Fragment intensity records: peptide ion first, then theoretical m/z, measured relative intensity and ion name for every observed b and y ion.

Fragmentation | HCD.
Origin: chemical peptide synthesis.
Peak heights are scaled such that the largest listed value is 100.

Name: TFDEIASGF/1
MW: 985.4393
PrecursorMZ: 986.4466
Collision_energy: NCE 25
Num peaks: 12
223.108 3 y2+
249.123 8 b2+
310.140 6 y3+
364.150 23 b3+
381.177 7 y4+
493.193 100 b4+
494.261 13 y5+
606.277 50 b5+
623.304 2 y6+
677.314 43 b6+
764.346 23 b7+
821.368 12 b8+

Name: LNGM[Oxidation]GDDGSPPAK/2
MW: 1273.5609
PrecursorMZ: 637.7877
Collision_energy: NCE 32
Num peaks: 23
147.113 8 y1+
218.150 5 y2+
228.134 21 b2+
285.156 15 b3+
315.203 19 y3+
412.255 100 y4+
432.191 4 b4+
495.713 5 y10++
499.287 6 y5+
524.224 5 y11++
556.309 20 y6+
581.246 4 y12++
604.240 1 b6+
671.336 19 y7+
719.266 1 b7+
786.363 10 y8+
843.384 58 y9+
863.320 2 b9+
990.420 8 y10+
1047.441 29 y11+
1057.426 2 b11+
1128.463 1 b12+
1161.484 4 y12+

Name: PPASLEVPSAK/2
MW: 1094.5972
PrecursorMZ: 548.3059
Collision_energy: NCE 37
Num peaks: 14
147.113 59 y1+
195.113 26 b2+
218.150 21 y2+
266.150 15 b3+
402.235 100 y4+
499.779 36 y10++
501.303 20 y5+
595.309 36 b6+
630.346 12 y6+
694.377 38 b7+
743.430 8 y7+
830.462 35 y8+
901.499 31 y9+
998.552 24 y10+

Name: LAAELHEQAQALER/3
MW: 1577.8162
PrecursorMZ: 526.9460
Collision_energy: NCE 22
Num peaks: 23
175.119 1 y1+
185.128 18 b2+
256.166 2 b3+
304.162 1 y2+
344.193 1 y6++
385.208 1 b4+
417.246 2 y3+
446.730 1 b8++
482.248 1 b9++
488.283 6 y4+
541.273 4 y9++
546.278 1 b10++
597.815 8 y10++
616.341 3 y5+
662.336 7 y11++
687.378 2 y6+
697.855 100 y12++
733.373 51 y13++
815.437 1 y7+
892.452 1 b8+
944.480 2 y8+
963.489 1 b9+
1081.538 1 y9+

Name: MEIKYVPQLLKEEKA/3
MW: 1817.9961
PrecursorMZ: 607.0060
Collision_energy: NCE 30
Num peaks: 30
218.150 17 y2+
261.090 100 b2+
302.669 4 y5++
347.193 22 y3+
359.211 12 y6++
374.174 15 b3+
415.753 8 y7++
431.231 5 b7++
476.235 13 y4+
495.260 19 b8++
502.269 12 b4+
528.308 84 y9++
551.802 5 b9++
577.843 14 y10++
604.330 34 y5+
659.374 31 y11++
665.333 17 b5+
717.414 44 y6+
723.422 40 y12++
736.913 10 b12++
764.401 66 b6+
779.964 34 y13++
801.434 14 b13++
830.498 29 y7+
844.485 16 y14++
958.557 5 y8+
989.512 22 b8+
1055.609 39 y9+
1102.597 8 b9+
1317.741 6 y11+

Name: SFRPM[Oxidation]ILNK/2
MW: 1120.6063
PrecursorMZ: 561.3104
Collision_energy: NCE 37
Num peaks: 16
147.113 80 y1+
235.108 14 b2+
244.634 4 b4++
261.156 87 y2+
318.152 70 b5++
374.240 19 y3+
374.694 8 b6++
391.209 74 b3+
487.324 2 y4+
488.258 4 b8++
488.262 4 b4+
635.297 100 b5+
731.412 7 y6+
748.381 87 b6+
861.465 40 b7+
975.508 16 b8+

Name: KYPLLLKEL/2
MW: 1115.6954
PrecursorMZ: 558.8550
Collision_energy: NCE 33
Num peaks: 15
132.102 9 y1+
261.145 3 y2+
292.166 37 b2+
389.239 41 y3+
413.276 44 y7++
493.308 5 b8++
494.808 6 y8++
502.324 25 y4+
615.408 30 y5+
728.471 31 b6+
728.492 31 y6+
825.544 100 y7+
856.565 8 b7+
985.608 2 b8+
988.608 14 y8+

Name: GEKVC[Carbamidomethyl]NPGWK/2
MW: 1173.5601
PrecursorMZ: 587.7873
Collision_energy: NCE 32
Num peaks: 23
147.113 28 y1+
187.071 13 b2+
315.166 14 b3+
333.192 20 y2+
344.658 1 b6++
390.214 8 y3+
393.184 1 b7++
414.235 47 b4+
421.695 2 b8++
430.708 1 y7++
487.266 87 y4+
494.755 93 y8++
514.735 1 b9++
559.277 6 y9++
574.265 7 b5+
601.309 22 y5+
688.308 12 b6+
761.340 100 y6+
785.361 2 b7+
842.383 20 b8+
860.408 90 y7+
988.503 22 y8+
1028.462 8 b9+

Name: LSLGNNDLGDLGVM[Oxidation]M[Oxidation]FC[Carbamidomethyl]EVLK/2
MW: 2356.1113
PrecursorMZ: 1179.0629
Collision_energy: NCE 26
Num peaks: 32
147.113 12 y1+
201.123 7 b2+
260.197 29 y2+
359.265 19 y3+
371.229 2 b4+
485.272 10 b5+
488.308 18 y4+
599.315 11 b6+
648.339 30 y5+
714.342 29 b7+
795.407 19 y6+
827.426 14 b8+
884.447 7 b9+
942.442 20 y7+
993.952 3 y17++
999.474 33 b10+
1022.463 18 y18++
1079.005 26 y19++
1089.478 58 y8+
1112.558 14 b11+
1122.521 8 y20++
1169.580 3 b12+
1188.546 13 y9+
1245.568 100 y10+
1268.648 11 b13+
1358.652 40 y11+
1415.683 7 b14+
1473.679 17 y12+
1530.700 70 y13+
1643.784 18 y14+
1758.811 14 y15+
1872.854 3 y16+

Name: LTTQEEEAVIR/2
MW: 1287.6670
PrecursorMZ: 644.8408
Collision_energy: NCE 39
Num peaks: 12
175.119 100 y1+
215.139 82 b2+
288.203 13 y2+
294.179 6 y5++
458.309 13 y4+
573.288 6 b5+
587.351 13 y5+
716.394 23 y6+
845.436 27 y7+
973.495 10 y8+
1074.543 15 y9+
1175.590 9 y10+

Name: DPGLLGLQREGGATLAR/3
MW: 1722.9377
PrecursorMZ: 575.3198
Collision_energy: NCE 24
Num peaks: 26
175.119 2 y1+
213.087 7 b2+
270.108 16 b3+
383.193 20 b4+
460.288 1 y4+
465.759 3 y9++
475.775 1 b9++
496.277 18 b5+
529.789 8 y10++
540.296 2 b10++
553.298 4 b6+
568.807 1 b11++
586.331 8 y11++
588.346 2 y6+
597.317 1 b12++
614.841 86 y12++
632.836 1 b13++
645.368 2 y7+
666.382 2 b7+
671.383 100 y13++
683.360 1 b14++
727.926 10 y14++
739.902 1 b15++
756.436 25 y15++
774.410 2 y8+
775.420 2 b16++